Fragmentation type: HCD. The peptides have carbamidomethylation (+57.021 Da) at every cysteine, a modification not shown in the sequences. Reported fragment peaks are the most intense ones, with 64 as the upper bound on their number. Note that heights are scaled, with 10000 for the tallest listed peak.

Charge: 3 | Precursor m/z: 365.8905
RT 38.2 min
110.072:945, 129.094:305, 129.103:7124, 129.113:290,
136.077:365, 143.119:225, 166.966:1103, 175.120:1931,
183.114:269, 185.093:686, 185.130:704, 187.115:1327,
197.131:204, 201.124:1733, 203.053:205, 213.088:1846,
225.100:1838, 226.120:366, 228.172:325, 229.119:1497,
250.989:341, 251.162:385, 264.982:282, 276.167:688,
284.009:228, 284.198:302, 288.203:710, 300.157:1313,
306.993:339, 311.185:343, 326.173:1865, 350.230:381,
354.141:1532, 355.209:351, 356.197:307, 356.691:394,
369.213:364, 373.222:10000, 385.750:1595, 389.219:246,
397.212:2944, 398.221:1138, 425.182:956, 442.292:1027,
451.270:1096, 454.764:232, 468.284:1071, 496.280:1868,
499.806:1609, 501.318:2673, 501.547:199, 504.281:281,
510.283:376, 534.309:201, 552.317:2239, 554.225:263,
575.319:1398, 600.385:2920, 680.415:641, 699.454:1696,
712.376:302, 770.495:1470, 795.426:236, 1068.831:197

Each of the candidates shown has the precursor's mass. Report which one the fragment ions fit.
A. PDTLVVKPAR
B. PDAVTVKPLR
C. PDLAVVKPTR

C fits best.

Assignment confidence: 99%
Peaks accounted for: y1 (175.120), y2 (276.167), y3 (373.222), y3++ (187.115), y4 (501.318), y4++ (251.162), y5 (600.385), y6 (699.454), y6++ (350.230), y7 (770.495), y7++ (385.750), y8++ (442.292), y9++ (499.806), b2 (213.088), b3 (326.173), b4 (397.212), b5 (496.280), y3-H2O (355.209), y3-NH3 (356.197), a2 (185.093), a4 (369.213), a5 (468.284), int LA (185.130), int DL-CO (201.124), int VK (228.172), int DL (229.119), int LAV (284.198), int DLA (300.157), immonium R (129.113)